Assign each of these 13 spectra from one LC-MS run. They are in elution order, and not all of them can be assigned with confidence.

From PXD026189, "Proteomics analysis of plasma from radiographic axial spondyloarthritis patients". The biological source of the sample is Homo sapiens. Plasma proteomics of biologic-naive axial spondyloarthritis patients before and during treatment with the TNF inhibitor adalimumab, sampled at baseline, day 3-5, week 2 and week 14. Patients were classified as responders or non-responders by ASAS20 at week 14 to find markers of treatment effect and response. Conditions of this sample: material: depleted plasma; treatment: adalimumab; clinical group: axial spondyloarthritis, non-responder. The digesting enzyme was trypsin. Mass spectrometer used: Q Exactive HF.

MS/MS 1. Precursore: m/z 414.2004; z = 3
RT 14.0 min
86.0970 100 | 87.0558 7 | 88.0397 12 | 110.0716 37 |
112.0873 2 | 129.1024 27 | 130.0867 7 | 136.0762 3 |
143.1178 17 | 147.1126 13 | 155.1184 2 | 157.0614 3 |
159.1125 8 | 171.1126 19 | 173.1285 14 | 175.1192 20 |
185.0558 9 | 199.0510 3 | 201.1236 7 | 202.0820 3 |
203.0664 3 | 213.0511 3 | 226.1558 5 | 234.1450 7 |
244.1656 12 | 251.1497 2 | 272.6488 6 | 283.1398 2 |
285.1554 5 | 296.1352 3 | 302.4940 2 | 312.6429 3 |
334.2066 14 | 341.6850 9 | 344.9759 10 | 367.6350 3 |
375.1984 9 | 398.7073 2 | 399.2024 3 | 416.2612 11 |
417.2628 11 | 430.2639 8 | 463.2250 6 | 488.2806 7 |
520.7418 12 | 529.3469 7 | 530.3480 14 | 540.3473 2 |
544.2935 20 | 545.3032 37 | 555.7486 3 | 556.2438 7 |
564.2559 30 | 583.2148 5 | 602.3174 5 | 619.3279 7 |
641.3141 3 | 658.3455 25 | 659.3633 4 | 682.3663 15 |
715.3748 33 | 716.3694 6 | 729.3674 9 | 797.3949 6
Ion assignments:
175.1192,y1
375.1984,y3
488.2806,y4
545.3032,y5
682.3663,y6
341.6850,y6 2+
398.7073,y7 2+
463.2250,y8 2+
520.7418,y9 2+
564.2559,y10 2+
201.1236,b2
555.7486,y10-NH3 2+
173.1285,a2
143.1178,internal-GI-CO
171.1126,internal-GI
185.0558,internal-SN(+0.98)-H2O
203.0664,internal-SN(+0.98)
86.0970,imm L/I
87.0558,imm N
110.0716,imm H
112.0873,imm R-NH3
Suggested sequence: LSN(+0.98)ENHGIAQ(+0.98)R, probability 75%; or LSNEN(+0.98)HGIAQ(+0.98)R, probability 20%
The doubt is over which residue is modified.

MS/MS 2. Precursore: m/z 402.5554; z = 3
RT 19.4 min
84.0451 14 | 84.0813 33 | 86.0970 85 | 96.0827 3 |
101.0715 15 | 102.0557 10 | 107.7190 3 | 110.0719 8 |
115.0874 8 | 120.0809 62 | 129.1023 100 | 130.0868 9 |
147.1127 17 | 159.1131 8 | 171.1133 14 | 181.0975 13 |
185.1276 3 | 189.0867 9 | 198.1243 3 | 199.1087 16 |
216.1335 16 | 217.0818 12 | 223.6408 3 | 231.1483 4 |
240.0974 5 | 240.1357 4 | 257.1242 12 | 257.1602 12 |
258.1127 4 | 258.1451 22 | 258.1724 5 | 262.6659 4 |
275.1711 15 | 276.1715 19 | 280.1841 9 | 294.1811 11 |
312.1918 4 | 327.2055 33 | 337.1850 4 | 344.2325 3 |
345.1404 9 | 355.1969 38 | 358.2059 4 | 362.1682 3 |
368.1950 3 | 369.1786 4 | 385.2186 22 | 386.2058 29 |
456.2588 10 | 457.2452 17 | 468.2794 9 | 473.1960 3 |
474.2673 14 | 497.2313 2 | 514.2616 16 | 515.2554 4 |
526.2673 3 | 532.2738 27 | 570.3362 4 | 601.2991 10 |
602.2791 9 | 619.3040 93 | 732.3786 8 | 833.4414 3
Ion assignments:
147.1127,y1
275.1711,y2
532.2738,y4
619.3040,y5
732.3786,y6
833.4414,y7
276.1715,b2
474.2673,b4
294.1811,b5 2+
129.1023,y1-H2O
130.0868,y1-NH3
257.1602,y2-H2O
258.1451,y2-NH3
385.2186,y3-H2O
386.2058,y3-NH3
514.2616,y4-H2O
515.2554,y4-NH3
601.2991,y5-H2O
602.2791,y5-NH3
456.2588,b4-H2O
457.2452,b4-NH3
570.3362,b5-NH3
171.1133,internal-PT-CO
181.0975,internal-PT-H2O
189.0867,internal-SQ(+0.98)-CO
199.1087,internal-PT
217.0818,internal-SQ(+0.98)
257.1242,internal-QQ
312.1918,internal-PTL
345.1404,internal-SQ(+0.98)Q
473.1960,internal-SQ(+0.98)QQ
84.0451,imm Q-NH3
84.0813,imm K-NH3
86.0970,imm L/I
101.0715,imm Q
120.0809,imm F
Suggested sequence: FKPTLSQ(+0.98)QQK, probability 85%; or FKPTLSQQ(+0.98)QK, probability 15%
The doubt is over which residue is modified.
Calculated mass: 1204.6452 Da
Cleavages seen: 7 of 9
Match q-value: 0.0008

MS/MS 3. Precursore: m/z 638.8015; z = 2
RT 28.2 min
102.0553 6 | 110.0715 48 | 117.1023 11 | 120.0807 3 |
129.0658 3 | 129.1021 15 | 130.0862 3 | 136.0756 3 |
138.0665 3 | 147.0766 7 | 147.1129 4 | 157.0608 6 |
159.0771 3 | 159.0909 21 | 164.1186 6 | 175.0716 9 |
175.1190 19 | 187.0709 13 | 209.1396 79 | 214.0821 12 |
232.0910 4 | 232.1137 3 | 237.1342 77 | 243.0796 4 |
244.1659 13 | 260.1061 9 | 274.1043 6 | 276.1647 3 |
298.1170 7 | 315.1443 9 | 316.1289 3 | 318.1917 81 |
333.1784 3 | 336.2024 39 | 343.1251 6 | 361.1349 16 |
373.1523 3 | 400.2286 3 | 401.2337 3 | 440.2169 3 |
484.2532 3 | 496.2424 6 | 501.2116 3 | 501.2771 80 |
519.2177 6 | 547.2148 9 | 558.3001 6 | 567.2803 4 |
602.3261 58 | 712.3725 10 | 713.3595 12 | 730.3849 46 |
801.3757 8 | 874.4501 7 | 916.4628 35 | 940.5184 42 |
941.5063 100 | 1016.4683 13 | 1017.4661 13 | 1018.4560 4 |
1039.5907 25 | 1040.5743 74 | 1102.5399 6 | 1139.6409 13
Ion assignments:
175.1190,y1
276.1647,y2
501.2771,y5
602.3261,y6
730.3849,y7
916.4628,y8
175.0716,b2
232.0910,b3
361.1349,b4
547.2148,b5
484.2532,y5-NH3
712.3725,y7-H2O
713.3595,y7-NH3
157.0608,b2-H2O
214.0821,b3-H2O
343.1251,b4-H2O
147.0766,a2
519.2177,a5
274.1043,internal-SGQ(+0.98)
373.1523,internal-GQ(+0.98)W
501.2116,internal-GQ(+0.98)WQ
159.0909,imm W
Suggested sequence: SSGQ(+0.98)WQTPGATR, probability 99%
Calculated mass: 1275.5844 Da
Cleavages seen: 8 of 11
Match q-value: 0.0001

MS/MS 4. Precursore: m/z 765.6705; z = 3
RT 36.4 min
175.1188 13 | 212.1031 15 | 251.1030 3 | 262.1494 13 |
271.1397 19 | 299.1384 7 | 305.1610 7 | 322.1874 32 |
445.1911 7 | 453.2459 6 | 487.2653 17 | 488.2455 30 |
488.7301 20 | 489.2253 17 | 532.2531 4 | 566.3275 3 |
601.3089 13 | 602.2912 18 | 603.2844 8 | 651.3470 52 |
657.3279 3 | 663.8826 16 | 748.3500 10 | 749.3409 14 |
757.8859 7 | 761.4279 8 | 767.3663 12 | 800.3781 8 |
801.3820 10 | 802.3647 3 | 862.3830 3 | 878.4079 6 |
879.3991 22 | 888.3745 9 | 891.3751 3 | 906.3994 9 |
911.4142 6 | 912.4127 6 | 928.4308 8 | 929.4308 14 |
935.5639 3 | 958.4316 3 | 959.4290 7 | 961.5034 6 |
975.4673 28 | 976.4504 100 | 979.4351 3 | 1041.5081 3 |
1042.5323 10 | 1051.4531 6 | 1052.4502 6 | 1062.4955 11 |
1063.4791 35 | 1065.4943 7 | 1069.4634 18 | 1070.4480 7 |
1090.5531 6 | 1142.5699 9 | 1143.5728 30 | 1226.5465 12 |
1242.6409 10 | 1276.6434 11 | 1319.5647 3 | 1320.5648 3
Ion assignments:
175.1188,y1
262.1494,y2
488.2455,y4
602.2912,y5
879.3991,y7
976.4504,y8
488.7301,y8 2+
1063.4791,y9
1226.5465,y10
906.3994,b8
1069.4634,b9
1319.5647,b11
958.4316,y8-H2O
959.4290,y8-NH3
445.1911,b8-NH3 2+
1051.4531,b9-H2O
878.4079,a8
212.1031,internal-PN
251.1030,internal-YS
299.1384,internal-SPN
1052.4502,b9-H2O 13C
1320.5648,b11 13C
Suggested sequence: FN(+0.98)KNNEGTYYSPNYNPQ(+0.98)SR, probability 20%; or FNKNN(+0.98)EGTYYSPNYNPQ(+0.98)SR, probability 15%; or FNKN(+0.98)NEGTYYSPNYNPQ(+0.98)SR, probability 15%; or FN(+0.98)KNNEGTYYSPNYN(+0.98)PQSR, probability 15%; or something else, probability 35%
The doubt is over which residue is modified.

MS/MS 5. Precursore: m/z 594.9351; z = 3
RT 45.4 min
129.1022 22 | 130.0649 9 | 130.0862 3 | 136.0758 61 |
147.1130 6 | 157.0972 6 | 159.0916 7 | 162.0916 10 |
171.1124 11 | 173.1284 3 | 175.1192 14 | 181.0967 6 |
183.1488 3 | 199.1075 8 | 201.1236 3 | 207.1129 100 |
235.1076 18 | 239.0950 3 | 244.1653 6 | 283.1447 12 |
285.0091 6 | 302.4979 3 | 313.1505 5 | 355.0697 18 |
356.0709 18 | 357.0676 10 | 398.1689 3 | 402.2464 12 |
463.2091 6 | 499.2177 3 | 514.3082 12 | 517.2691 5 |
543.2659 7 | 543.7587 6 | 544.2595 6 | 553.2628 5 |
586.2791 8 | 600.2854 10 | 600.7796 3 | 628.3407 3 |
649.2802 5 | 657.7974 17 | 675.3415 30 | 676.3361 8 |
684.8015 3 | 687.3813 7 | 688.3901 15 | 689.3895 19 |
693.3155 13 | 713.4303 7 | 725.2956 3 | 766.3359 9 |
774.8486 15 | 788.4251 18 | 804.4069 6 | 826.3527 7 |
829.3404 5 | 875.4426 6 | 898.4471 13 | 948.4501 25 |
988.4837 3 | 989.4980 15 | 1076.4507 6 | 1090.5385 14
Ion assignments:
175.1192,y1
402.2464,y3
517.2691,y4
675.3415,y6
788.4251,y7
948.4501,y8
543.2659,y9 2+
600.2854,y10 2+
657.7974,y11 2+
693.3155,y12 2+
774.8486,y13 2+
235.1076,b2
398.1689,b3
649.2802,y11-NH3 2+
684.8015,y12-NH3 2+
766.3359,y13-NH3 2+
207.1129,a2
171.1124,internal-IG
136.0758,imm Y
Suggested sequence: SFYAN(+0.98)NHC(+57.02)IGTDLNR, probability 70%; or SFYANN(+0.98)HC(+57.02)IGTDLNR, probability 25%
The doubt is over which residue is modified.

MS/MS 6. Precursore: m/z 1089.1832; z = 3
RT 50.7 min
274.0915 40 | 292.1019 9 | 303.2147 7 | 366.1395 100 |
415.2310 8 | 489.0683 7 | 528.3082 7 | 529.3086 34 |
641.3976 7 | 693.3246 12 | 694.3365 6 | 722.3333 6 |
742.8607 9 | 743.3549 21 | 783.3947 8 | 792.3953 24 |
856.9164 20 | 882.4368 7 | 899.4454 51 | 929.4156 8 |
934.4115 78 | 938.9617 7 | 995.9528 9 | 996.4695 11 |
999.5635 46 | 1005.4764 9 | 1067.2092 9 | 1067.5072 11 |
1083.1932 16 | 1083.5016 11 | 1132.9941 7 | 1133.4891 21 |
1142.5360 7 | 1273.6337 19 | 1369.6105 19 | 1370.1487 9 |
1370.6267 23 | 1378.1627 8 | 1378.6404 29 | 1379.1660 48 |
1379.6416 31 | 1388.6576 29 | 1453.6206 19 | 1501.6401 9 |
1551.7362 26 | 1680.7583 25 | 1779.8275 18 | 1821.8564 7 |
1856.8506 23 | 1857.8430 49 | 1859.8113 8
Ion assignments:
415.2310,y4
528.3082,y5
641.3976,y6
999.5635,y9
1273.6337,y11
1388.6576,y12
1551.7362,y13
1680.7583,y14
1779.8275,y15
693.3246,b11 2+
742.8607,b12 2+
792.3953,b13 2+
856.9164,b14 2+
995.9528,b16 2+
1132.9941,b18 2+
1370.6267,y12-H2O
783.3947,b13-H2O 2+
1857.8430,b15-H2O
529.3086,y5 13C
1133.4891,b18 2+ 13C
Suggested sequence: EIRKEEYGHNEVVEYDC(+57.02)NPNFIINGPK picked at isotope +2, probability 90%
Calculated mass: 3262.5353 Da
Cleavages seen: 10 of 26
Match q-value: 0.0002

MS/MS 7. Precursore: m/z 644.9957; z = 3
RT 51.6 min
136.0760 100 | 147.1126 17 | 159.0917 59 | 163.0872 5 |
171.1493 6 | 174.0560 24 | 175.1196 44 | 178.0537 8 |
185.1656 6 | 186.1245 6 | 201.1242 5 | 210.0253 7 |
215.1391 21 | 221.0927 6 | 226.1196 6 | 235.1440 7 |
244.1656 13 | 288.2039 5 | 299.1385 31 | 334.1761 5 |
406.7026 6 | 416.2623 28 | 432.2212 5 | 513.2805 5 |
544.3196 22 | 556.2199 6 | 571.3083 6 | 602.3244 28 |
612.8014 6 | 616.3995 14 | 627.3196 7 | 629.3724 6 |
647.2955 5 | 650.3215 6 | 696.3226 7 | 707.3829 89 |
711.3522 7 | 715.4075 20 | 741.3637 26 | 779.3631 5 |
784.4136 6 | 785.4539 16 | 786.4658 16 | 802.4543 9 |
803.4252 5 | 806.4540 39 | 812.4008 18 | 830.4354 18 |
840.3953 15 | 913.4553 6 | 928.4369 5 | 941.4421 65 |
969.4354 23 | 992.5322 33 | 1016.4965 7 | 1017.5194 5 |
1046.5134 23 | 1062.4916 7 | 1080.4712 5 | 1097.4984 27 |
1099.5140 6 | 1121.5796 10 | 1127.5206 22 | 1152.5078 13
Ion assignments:
175.1196,y1
288.2039,y2
416.2623,y4
544.3196,y5
707.3829,y6
806.4540,y7
992.5322,y8
1121.5796,y9
513.2805,b4
627.3196,b5
741.3637,b6
812.4008,b7
406.7026,b7 2+
941.4421,b8
1127.5206,b9
779.3631,b13-NH3 2+
136.0760,imm Y
159.0917,imm W
Suggested sequence: RNLQ(+0.98)NNAEWVYQGAIR, probability 45%; or RN(+0.98)LQNNAEWVYQGAIR, probability 45%; or RNLQN(+0.98)NAEWVYQGAIR, probability 5%
The doubt is over which residue is modified.

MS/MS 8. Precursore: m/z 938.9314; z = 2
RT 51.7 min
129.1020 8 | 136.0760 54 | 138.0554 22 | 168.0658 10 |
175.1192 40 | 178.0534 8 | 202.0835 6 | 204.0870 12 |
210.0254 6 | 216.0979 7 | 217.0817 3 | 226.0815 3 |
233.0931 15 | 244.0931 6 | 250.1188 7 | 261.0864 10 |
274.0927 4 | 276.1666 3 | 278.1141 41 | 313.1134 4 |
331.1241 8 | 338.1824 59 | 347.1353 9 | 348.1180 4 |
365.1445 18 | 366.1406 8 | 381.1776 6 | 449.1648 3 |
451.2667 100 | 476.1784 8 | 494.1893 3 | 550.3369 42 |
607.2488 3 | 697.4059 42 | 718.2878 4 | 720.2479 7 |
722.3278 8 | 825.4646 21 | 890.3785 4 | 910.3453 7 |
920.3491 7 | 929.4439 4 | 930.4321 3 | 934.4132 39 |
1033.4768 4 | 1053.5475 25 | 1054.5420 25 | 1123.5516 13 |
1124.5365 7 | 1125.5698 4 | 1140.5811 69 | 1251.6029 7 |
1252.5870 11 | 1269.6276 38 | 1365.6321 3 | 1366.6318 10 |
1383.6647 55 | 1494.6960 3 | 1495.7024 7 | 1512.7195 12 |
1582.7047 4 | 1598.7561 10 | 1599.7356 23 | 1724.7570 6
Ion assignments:
175.1192,y1
338.1824,y2
451.2667,y3
550.3369,y4
697.4059,y5
825.4646,y6
1053.5475,y8
1140.5811,y9
1269.6276,y10
1383.6647,y11
1512.7195,y12
1599.7356,y13
278.1141,b2
365.1445,b3
494.1893,b4
1123.5516,y9-NH3
1251.6029,y10-H2O
1252.5870,y10-NH3
1366.6318,y11-NH3
1494.6960,y12-H2O
1582.7047,y13-NH3
261.0864,b2-NH3
347.1353,b3-H2O
348.1180,b3-NH3
476.1784,b4-H2O
720.2479,b6-NH3
920.3491,b8-H2O
250.1188,a2
202.0835,internal-NS
216.0979,internal-Q(+0.98)N-CO
217.0817,internal-SQ(+0.98)
244.0931,internal-Q(+0.98)N
313.1134,internal-NSQ(+0.98)-H2O
331.1241,internal-NSQ(+0.98)
136.0760,imm Y
1054.5420,y8 13C
Suggested sequence: YNSQ(+0.98)NQ(+0.98)SNNQFVLYR, probability 98%
Calculated mass: 1875.8388 Da
Cleavages seen: 12 of 14
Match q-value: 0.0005

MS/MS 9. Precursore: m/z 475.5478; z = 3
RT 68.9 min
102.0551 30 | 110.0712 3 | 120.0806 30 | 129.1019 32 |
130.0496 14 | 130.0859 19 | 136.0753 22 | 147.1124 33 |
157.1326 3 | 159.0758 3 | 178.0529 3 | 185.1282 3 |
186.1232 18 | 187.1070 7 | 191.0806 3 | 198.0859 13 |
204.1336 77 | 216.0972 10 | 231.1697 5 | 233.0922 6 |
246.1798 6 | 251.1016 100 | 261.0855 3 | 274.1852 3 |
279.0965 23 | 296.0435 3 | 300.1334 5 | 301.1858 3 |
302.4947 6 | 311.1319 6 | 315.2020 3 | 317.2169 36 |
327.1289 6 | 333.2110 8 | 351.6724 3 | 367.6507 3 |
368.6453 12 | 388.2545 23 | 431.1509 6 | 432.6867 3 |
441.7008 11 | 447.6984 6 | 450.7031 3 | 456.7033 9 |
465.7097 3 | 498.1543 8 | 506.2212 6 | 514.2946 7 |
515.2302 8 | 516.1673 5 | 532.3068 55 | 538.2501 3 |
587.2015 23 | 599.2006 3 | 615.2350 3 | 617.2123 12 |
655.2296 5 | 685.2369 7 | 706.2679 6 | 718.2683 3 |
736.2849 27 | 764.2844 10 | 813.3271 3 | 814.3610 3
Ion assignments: none made
Suggested sequence: no confident match

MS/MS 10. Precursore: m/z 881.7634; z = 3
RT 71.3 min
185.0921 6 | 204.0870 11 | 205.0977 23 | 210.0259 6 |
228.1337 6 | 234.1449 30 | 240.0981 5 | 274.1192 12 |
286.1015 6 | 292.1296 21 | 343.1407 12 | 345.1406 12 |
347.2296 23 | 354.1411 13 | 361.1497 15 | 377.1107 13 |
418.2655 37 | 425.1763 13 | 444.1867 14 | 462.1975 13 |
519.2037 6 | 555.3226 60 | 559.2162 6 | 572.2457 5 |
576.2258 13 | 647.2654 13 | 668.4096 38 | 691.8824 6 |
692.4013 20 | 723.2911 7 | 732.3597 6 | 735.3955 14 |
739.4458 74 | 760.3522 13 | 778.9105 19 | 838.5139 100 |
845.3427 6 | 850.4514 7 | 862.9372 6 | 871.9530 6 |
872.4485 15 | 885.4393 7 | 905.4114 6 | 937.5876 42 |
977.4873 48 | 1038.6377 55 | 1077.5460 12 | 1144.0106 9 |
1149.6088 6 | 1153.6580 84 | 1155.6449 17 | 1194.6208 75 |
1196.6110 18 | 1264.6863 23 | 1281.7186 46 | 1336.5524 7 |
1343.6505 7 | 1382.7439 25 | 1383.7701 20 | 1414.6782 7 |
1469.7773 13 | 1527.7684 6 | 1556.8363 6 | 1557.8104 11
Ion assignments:
1194.6208,y10
885.4393,y15 2+
977.4873,y17 2+
1077.5460,y19 2+
377.1107,b3
1336.5524,b12
559.2162,b5-H2O
Suggested sequence: TDC(+57.02)LSLPSFEN(+0.98)AIPMGEKKDVYK, probability 65%; or something else, probability 35%

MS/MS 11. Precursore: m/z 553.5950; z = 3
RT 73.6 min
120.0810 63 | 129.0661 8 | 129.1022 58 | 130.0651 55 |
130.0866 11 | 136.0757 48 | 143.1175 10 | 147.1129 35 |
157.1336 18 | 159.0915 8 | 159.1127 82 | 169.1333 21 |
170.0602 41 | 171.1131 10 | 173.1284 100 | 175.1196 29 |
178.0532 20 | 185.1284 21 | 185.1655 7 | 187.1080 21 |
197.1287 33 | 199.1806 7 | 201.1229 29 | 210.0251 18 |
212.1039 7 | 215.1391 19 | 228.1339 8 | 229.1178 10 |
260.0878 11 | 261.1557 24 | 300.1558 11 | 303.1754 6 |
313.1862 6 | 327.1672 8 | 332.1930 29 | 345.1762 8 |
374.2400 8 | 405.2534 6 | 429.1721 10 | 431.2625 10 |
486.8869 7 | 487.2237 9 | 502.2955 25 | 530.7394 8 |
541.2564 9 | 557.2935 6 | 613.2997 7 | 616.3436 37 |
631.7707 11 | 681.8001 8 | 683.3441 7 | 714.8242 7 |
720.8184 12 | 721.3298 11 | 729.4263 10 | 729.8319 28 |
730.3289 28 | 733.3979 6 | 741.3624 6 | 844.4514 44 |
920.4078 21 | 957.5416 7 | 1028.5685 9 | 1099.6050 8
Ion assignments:
175.1196,y1
303.1754,y2
487.2237,y8 2+
530.7394,y9 2+
631.7707,y11 2+
729.8319,y13 2+
486.8869,y13 3+
201.1229,b2
429.1721,y7-NH3 2+
720.8184,y13-H2O 2+
173.1284,a2
120.0810,imm F
730.3289,y13 2+ 13C
Suggested sequence: SLPVSDSVLSGFEQR and a calcium ion in place of two protons (+37.947 Da), position not fixed by the fragments, probability 35%; or something else, probability 65%

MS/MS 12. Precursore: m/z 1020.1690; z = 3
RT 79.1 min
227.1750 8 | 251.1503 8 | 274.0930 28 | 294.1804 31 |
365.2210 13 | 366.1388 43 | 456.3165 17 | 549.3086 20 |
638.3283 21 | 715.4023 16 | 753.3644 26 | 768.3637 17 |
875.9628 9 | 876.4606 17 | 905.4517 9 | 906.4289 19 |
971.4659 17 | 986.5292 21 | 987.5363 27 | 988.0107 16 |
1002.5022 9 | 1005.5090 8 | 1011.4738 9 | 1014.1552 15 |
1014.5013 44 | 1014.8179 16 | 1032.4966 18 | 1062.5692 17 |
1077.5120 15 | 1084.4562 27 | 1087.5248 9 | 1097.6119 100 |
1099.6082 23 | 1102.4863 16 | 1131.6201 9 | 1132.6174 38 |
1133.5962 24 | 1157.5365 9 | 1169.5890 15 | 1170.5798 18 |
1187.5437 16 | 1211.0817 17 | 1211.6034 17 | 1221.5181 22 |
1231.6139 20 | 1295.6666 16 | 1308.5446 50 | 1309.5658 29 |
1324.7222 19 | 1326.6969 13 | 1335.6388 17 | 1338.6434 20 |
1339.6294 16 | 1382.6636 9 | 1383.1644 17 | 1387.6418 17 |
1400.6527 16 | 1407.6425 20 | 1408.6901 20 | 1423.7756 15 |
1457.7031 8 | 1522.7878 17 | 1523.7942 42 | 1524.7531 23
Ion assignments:
294.1804,y2
365.2210,y3
638.3283,y5
753.3644,y6
1084.4562,y9
1221.5181,y10
1308.5446,y11
1407.6425,y12
768.3637,y13 2+
1133.5962,y19 2+
906.4289,b8
1132.6174,b10
1295.6666,b11
1523.7942,b13
875.9628,b15 2+
988.0107,b17 2+
1211.0817,b21 2+
1383.1644,b24 2+
1011.4738,y17-H2O 2+
1002.5022,b9-NH3
1087.5248,b19-NH3 2+
1338.6434,b23-H2O 2+
1014.1552,p-H2O 3+
1014.5013,p-NH3 3+
227.1750,internal-LI
876.4606,b15 2+ 13C
Suggested sequence: AFSDRN(+0.98)TLIIYLDKVSHSEDDC(+57.02)LAFK, probability 80%; or something else, probability 20%

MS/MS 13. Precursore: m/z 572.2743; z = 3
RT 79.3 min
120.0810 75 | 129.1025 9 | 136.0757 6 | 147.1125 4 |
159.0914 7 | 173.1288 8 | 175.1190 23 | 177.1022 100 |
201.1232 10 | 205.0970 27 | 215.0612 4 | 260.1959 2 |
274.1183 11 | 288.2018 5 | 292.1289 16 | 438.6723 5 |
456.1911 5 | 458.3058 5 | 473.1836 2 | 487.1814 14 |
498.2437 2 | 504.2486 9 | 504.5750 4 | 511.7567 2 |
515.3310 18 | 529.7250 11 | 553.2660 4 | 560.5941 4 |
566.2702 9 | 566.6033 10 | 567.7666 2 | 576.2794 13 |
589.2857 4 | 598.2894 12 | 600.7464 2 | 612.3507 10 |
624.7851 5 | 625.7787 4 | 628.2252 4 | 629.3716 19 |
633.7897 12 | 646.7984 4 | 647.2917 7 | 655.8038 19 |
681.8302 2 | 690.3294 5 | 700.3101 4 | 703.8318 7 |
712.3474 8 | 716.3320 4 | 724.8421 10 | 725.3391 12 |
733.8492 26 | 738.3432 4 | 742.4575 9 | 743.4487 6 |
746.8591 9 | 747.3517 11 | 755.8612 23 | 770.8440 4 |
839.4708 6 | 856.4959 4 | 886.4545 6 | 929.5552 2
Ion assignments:
175.1190,y1
288.2018,y2
458.3058,y4
515.3310,y5
629.3716,y6
742.4575,y7
856.4959,y8
598.2894,y11 2+
655.8038,y12 2+
712.3474,y13 2+
755.8612,y14 2+
553.2660,y15 3+
205.0970,b2
292.1289,b3
612.3507,y6-NH3
839.4708,y8-NH3
589.2857,y11-H2O 2+
646.7984,y12-H2O 2+
647.2917,y12-NH3 2+
703.8318,y13-NH3 2+
746.8591,y14-H2O 2+
747.3517,y14-NH3 2+
274.1183,b3-H2O
177.1022,a2
566.2702,p-H2O 3+
566.6033,p-NH3 3+
173.1288,internal-SL-CO
201.1232,internal-SL
120.0810,imm F
Suggested sequence: GFSLDEATNLNGGLLR, carrying a calcium ion in place of two protons (+37.947 Da) at an undetermined site, probability 90%